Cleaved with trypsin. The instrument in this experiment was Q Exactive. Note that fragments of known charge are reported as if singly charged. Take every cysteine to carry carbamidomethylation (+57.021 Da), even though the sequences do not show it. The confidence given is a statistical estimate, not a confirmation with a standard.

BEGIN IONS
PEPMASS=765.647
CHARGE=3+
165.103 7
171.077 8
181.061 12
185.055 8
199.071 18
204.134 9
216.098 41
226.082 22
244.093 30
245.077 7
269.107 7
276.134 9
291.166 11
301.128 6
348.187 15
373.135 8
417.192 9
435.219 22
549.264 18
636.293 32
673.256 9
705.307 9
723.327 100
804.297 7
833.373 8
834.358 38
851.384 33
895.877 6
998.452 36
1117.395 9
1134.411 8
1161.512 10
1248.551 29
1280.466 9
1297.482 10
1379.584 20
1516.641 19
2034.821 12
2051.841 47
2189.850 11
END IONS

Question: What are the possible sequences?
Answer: NEDEQYHMSYFQSSNSGSGK (near certain, 99%)

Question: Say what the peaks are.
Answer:
204.134 → y2
291.166 → y3
348.187 → y4
435.219 → y5
549.264 → y6
636.293 → y7
723.327 → y8
851.384 → y9
998.452 → y10
1161.512 → y11
1248.551 → y12
1379.584 → y13
1516.641 → y14
2051.841 → y18
244.093 → b2
1134.411 → b9
1297.482 → b10
833.373 → y9-H2O
834.358 → y9-NH3
417.192 → y9-H2O^2
895.877 → y16-NH3^2
2034.821 → y18-NH3
226.082 → b2-H2O
1117.395 → b9-NH3
216.098 → a2
245.077 → internal-ED
269.107 → internal-HM
276.134 → internal-FQ
301.128 → internal-YH
373.135 → internal-DEQ

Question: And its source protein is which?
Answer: Protein DD3-3 (NEMVEDRAFT_v1g237252, A7SGR6), residues 67 to 86.

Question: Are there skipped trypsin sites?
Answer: None were missed.

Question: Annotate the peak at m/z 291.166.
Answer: The peak at m/z 291.166 comes from y3, that is, the last 3 residues (SGK), charge 1+.